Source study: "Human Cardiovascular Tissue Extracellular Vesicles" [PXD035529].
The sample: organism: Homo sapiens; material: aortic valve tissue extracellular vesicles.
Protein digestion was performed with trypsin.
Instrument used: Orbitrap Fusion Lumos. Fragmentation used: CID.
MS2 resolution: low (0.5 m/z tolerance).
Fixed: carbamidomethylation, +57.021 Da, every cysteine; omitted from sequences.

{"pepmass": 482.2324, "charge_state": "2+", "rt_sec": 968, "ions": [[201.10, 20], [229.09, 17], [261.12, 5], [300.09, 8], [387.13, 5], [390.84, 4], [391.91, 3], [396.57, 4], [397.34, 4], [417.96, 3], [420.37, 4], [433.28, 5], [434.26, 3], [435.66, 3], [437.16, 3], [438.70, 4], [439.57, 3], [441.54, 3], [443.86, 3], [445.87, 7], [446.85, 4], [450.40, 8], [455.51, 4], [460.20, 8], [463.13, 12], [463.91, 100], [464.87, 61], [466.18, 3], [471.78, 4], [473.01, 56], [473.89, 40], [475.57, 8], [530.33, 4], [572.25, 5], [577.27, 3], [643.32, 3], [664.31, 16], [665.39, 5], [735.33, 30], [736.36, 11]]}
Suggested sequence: DLASNAMNK
P(correct): 0.99
Modified residues: none | Elemental formula: C38H66N12O15S | Monoisotopic mass: 962.4491 Da | Intensity explained: 39% | Bond coverage: 6 of 8 | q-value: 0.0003 | Protein: Clostripain (cloSI, P09870) | Protein positions: 410-418 | Measured neutral mass: 962.450 Da | Order not fixed by the main ion series: D1-L2, N8-K9
Ion assignments:
473.01,precursor-H2O++
735.33,y(7)
201.10,a(2)
229.09,b(2)
664.31,y(6)
463.13,y(4)
736.36,y(7) isotope
300.09,b(3)
665.39,y(6) isotope
261.12,y(2)
387.13,b(4)
572.25,b(6)
577.27,y(5)